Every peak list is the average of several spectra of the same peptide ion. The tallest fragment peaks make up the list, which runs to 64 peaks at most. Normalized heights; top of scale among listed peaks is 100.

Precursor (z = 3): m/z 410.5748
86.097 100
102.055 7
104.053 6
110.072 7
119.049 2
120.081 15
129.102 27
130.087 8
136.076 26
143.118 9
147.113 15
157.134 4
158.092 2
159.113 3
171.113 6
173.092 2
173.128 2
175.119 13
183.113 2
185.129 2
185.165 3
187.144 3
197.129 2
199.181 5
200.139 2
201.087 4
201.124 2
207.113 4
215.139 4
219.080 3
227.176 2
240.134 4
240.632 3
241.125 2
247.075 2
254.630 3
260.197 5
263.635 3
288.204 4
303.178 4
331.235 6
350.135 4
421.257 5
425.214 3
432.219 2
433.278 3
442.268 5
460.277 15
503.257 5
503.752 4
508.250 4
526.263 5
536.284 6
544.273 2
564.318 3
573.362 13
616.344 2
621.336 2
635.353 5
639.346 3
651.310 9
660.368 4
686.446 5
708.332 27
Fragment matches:
y1+	147.113
y2+	260.197
y3+	331.235
y4+	460.277
y5+	573.362
y6+	686.446
b5+	544.273
y1-H2O+	129.102
y1-NH3+	130.087
y4-H2O+	442.268
y8-NH3++	421.257
b2-H2O+	240.134
b4-H2O+	425.214
b5-H2O+	526.263
b5-H2O++	263.635
b6-H2O+	639.346
a1+	102.055
internal-AI-CO	157.134
internal-AT	173.092
internal-AI	185.129
internal-TL-CO	187.144
internal-TL-H2O	197.129
internal-LI-CO	199.181
internal-EA	201.087
internal-TL	215.139
internal-LI	227.176
immonium L/I	86.097
Shortlist: {"EKNATLIEAIK": "near certain"}
Modifications: none; Molecular formula: C54H96N14O18; Calculated monoisotopic mass: 1228.7027 Da; Bond coverage: 6 of 10; Stretches of unproven order: E1-T5

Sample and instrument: Sample organism: Escherichia coli. Fragmentation = HCD.